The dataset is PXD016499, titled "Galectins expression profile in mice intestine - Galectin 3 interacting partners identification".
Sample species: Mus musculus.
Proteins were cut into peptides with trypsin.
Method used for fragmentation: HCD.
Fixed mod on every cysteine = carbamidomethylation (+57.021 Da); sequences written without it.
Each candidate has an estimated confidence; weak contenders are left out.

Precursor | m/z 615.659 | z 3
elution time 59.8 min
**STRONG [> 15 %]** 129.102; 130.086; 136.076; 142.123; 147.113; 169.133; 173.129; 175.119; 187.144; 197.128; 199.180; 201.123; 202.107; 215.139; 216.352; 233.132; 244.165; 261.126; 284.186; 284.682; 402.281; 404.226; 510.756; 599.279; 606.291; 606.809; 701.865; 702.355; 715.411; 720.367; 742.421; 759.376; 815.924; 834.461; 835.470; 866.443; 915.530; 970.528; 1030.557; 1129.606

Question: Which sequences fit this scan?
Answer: {"LTLDGDTVDSITPDKVR": "99%"}

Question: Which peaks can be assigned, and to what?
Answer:
* 187.144 = a2+
* 175.119 = y1+
* 1030.557 = y9+
* 715.411 = y6+
* 215.139 = b2+
* 759.376 = y14++
* 201.123 = internal TV
* 197.128 = b2-H2O+
* 815.924 = y15++
* 915.530 = y8+
* 701.865 = y13++
* 173.129 = internal TV-CO
* 866.443 = y16++
* 402.281 = y3+
* 1129.606 = y10+

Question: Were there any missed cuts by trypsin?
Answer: Uncut after K15; total 1.